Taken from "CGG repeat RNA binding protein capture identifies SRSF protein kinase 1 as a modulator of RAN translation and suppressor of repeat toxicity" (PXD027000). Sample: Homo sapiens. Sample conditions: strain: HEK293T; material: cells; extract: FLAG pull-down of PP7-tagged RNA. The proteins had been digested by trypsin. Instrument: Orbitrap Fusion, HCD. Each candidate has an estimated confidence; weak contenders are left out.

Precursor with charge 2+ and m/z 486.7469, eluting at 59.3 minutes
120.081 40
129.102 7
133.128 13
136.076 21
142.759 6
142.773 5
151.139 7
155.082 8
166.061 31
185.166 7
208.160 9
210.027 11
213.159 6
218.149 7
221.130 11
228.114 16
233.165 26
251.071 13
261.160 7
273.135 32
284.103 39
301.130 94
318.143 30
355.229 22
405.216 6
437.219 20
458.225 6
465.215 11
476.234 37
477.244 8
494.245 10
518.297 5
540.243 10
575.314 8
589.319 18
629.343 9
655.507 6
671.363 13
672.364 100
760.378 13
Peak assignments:
151.139,y1 +K[Label:2H(4)]
208.160,y2 +G
355.229,y3 +F
518.297,y4 +Y
575.314,y5 +G
672.364,y6 +P
405.216,y7²⁺ +H
301.130,b2 +YH
133.128,y1-H2O
273.135,a2
155.082,internal-PG
318.143,internal-PGY
465.215,internal-PGYF
120.081,imm(F)
136.076,imm(Y)
Peptide: YHPGYFGK[Label:2H(4)]
How sure: firm, 99%
Modifications: a SILAC label on K8 | Elemental formula: C48H57[2H]4N11O11 | Monoisotopic mass: 971.4803 Da | Matched intensity: 54% | Backbone bonds with an ion: 7 of 7 | Species: Homo sapiens | Measured neutral mass: 971.479 Da | Order taken from the database: none